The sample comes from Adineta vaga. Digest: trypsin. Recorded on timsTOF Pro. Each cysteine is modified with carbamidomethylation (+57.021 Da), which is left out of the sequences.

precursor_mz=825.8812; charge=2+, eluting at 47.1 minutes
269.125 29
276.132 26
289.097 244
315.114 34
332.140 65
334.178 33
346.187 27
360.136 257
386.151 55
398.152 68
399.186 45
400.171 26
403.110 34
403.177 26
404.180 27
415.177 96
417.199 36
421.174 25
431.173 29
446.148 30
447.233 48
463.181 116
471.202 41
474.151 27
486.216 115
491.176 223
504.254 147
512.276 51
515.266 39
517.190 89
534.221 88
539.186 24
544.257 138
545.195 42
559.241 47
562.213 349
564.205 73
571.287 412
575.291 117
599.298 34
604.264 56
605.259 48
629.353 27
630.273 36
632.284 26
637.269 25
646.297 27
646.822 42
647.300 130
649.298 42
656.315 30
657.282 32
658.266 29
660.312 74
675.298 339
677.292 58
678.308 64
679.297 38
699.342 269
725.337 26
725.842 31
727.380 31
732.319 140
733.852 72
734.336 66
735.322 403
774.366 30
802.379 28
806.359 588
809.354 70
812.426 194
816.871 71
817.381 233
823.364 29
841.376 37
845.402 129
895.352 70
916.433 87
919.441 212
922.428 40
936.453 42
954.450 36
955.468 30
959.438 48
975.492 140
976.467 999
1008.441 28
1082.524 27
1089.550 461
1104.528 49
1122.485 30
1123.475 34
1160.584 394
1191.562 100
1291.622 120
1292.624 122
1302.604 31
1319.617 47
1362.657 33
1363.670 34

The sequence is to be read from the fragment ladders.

The 2+ precursor ion, m/z 825.8812, has neutral mass 1649.748 Da.

With water plus a proton (19.018) as the starting point, the y ladder from the C-terminus reads:
y ion 346.187: +327.169 = a gap (residues unknown)
y ion 447.233: +101.046 = T
y ion 504.254: +57.021 = G
y ion 575.291: +71.037 = A
y ion 735.322: +160.031 = C(+57.02)
y ion 806.359: +71.037 = A
y ion 919.441: +113.082 = L/I
y ion 976.467: +57.026 = G
y ion 1089.550: +113.083 = L/I
y ion 1160.584: +71.034 = A
y ion 1291.622: +131.038 = M
y ion 1362.657: +71.035 = A
The last y ion falls 288.10 short of MH+, which corresponds to a gap that could be C(+57.02) + Q

b-ion ladder, read starting at the N-terminus, from a single proton (1.007):
b ion 289.097: +288.090 = a gap that could be C(+57.02) + Q
b ion 360.136: +71.039 = A
b ion 491.176: +131.040 = M
b ion 562.213: +71.037 = A
b ion 675.298: +113.085 = L/I
b ion 732.319: +57.021 = G
b ion 845.402: +113.083 = L/I
b ion 916.433: +71.031 = A

So far the sequence reads <gap 288.090>AMALGLACAGT<gap 327.169>, with masses in place of the unread parts. Read L as L or I.

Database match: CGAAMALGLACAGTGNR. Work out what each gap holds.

C[Carbamidomethyl]GA accounts for the 288.090 gap (calc. 288.089).
GNR accounts for the 327.169 gap (calc. 327.166).
Peptide mass: 1649.744 Da (calculated).

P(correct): 99%
Marked peaks:
b3+: 289.097
a4+: 332.140
y3+: 346.187
b4+: 360.136
y4+: 447.233
a5+: 463.181
b5+: 491.176
y5+: 504.254
a6+: 534.221
b6+: 562.213
y6+: 575.291
a7+: 647.300
b7-H2O+: 657.282
b7+: 675.298
b8+: 732.319
y7+: 735.322
y8+: 806.359
precursor-H2O++: 816.871
b9+: 845.402
b10+: 916.433
y9+: 919.441
y10-NH3+: 959.438
y10+: 976.467
y11+: 1089.550
y12+: 1160.584
y13+: 1291.622
y13+ 13C: 1292.624
y14+: 1362.657
y14+ 13C: 1363.670